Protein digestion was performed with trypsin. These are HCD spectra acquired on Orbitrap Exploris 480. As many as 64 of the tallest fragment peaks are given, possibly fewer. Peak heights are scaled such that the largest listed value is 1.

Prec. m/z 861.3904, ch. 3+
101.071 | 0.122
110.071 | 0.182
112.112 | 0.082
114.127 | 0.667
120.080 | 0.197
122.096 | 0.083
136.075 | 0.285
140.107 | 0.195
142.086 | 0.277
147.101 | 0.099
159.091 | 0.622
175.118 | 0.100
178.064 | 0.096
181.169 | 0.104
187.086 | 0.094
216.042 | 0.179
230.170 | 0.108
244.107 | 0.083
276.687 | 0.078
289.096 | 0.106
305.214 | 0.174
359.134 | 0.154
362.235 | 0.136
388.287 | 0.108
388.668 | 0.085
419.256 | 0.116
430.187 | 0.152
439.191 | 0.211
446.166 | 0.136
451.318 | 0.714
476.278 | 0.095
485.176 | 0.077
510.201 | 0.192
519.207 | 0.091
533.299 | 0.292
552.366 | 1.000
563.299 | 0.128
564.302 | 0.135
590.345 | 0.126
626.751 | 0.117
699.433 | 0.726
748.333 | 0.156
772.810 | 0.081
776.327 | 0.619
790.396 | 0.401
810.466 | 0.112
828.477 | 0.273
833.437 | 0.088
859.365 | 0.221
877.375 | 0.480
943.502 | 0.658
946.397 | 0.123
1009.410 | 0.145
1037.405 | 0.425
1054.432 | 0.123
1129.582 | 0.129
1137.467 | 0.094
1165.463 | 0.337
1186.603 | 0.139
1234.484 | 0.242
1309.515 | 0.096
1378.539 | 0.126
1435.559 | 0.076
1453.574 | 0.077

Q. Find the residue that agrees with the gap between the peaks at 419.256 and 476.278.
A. Gap: 57.022 | Match: glycine (G) | Residue mass: 57.021

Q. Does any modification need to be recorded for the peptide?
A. Yes. The peptide carries the following: a TMTpro tag on the N-terminus, phosphorylation on Y5, carbamidomethylation on C7 and a TMTpro tag on K18.

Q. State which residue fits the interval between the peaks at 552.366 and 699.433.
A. The two peaks differ by 147.067; this matches phenylalanine (F), residue mass 147.068.

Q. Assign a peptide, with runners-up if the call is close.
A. [+304.2071]-GGGGY[+79.9663]TC[+57.0215]QSGSGWDEFTK[+304.2071] (confidence 99%)

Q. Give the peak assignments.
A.
ion	m/z
immonium Q	101.071
immonium F	120.080
immonium Y	136.075
immonium W	159.091
immonium Y(ph)	216.042
internal GW	244.107
y2^2	276.687
internal C[+57.0215]Q	289.096
cleaved tag	305.214
internal GWD	359.134
b1	362.235
b2	419.256
internal SGWD	446.166
y1	451.318
b3	476.278
b4	533.299
y2	552.366
y3	699.433
a5	748.333
b5	776.327
y4-H2O	810.466
y4	828.477
b6-H2O	859.365
b6	877.375
y5	943.502
a7	1009.410
b7	1037.405
y6	1129.582
a8	1137.467
b8	1165.463
y7	1186.603
b9-H2O	1234.484
b10	1309.515
b11-H2O	1378.539
b12-H2O	1435.559
b12	1453.574

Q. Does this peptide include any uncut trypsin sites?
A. Count: 0.

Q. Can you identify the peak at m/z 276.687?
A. m/z 276.687 = y2^2; the last 2 residues (TK), charge 2+.

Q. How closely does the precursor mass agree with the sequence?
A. The calculated m/z equals 861.3887; accordingly, the error equals +2.0 ppm.

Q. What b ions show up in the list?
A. b1, b2, b3, b4, b5, b6, b7, b8, b10 and b12.